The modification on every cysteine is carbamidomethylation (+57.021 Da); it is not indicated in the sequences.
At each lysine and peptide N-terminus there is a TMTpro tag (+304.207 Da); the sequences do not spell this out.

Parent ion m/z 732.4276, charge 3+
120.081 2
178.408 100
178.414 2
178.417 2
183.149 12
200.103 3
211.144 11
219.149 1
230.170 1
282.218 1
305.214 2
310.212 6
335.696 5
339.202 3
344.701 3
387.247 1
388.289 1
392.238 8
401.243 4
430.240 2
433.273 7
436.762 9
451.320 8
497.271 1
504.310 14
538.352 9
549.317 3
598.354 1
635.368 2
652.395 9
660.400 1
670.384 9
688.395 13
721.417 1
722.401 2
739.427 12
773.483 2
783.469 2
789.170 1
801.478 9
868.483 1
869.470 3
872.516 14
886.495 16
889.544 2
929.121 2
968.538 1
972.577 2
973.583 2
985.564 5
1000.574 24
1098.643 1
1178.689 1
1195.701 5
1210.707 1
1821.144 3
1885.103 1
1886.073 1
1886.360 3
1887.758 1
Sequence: QAPSLAQPLVFSNSK, probability 99%
Monoisotopic mass: 2194.2607 Da
From protein: Ubiquitin-associated protein 2-like (UBAP2L, Q14157)
Residues: 306-320
Observed mass: 2194.261 Da
Cleavage: one end was not made by the enzyme
Order taken from the database: P3-S4
Annotated peaks: 120.081 [Imm-F]; 183.149 [internal PL-CO]; 200.103 [internal AQ]; 211.144 [internal PL]; 305.214 [tag ion]; 310.212 [internal PLV]; 339.202 [internal QPL]; 433.273 [b1+]; 451.320 [y1+]; 497.271 [internal PSLAQ]; 504.310 [b2+]; 538.352 [y2+]; 598.354 [y8++]; 635.368 [y3-NH3+]; 652.395 [y3+]; 660.400 [a4+]; 670.384 [b4-H2O+]; 688.395 [b4+]; 721.417 [y4-H2O+]; 722.401 [y4-NH3+]; 739.427 [y4+]; 773.483 [a5+]; 783.469 [b5-H2O+]; 801.478 [b5+]; 868.483 [y5-H2O+]; 869.470 [y5-NH3+]; 872.516 [b6+]; 886.495 [y5+]; 968.538 [y6-NH3+]; 972.577 [a7+]; 973.583 [a7+ 13C]; 985.564 [y6+]; 1000.574 [b7+]; 1098.643 [y7+]; 1195.701 [y8+]; 1210.707 [b9+]

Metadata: This one is from Homo sapiens. Recorded for this sample: strain: HCT116; material: cell lysate; extract: soluble fraction after 48-58 °C heat gradient; multiplexed treatments: water control, O-acetyl-ADP-ribose, ADP-ribose, nicotinamide, NAD, AMP (1 mM each). Peptides were produced with trypsin as the protease. Mass spectrometer: Orbitrap Fusion Lumos. Fragmentation method: HCD.